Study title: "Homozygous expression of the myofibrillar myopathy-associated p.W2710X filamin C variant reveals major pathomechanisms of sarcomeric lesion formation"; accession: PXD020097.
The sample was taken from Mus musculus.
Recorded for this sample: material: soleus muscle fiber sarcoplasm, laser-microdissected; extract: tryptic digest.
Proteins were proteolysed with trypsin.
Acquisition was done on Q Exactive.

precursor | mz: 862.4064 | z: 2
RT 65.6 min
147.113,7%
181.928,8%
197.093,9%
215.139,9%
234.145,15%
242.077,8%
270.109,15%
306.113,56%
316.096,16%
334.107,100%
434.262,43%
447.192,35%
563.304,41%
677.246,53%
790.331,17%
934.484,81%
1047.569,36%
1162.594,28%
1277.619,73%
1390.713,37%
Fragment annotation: y1 at 147.113, y2 at 234.145, b2-CH4SO at 270.109, a2 at 306.113, b2-H2O at 316.096, b2 at 334.107, y4 at 434.262, b3 at 447.192, y5 at 563.304, b5 at 677.246, b6 at 790.331, y9 at 934.484, y10 at 1047.569, y11 at 1162.594, y12 at 1277.619, y13 at 1390.713
Proposed peptide: [Carbamidomethyl]-M[Oxidation]EIDDLASNVETVSK, toss-up, 60%; M[Oxidation]E[Carbamidomethyl]IDDLASNVETVSK, long shot, 10%; anything else, long shot, 30%
The peaks do not settle the modification site.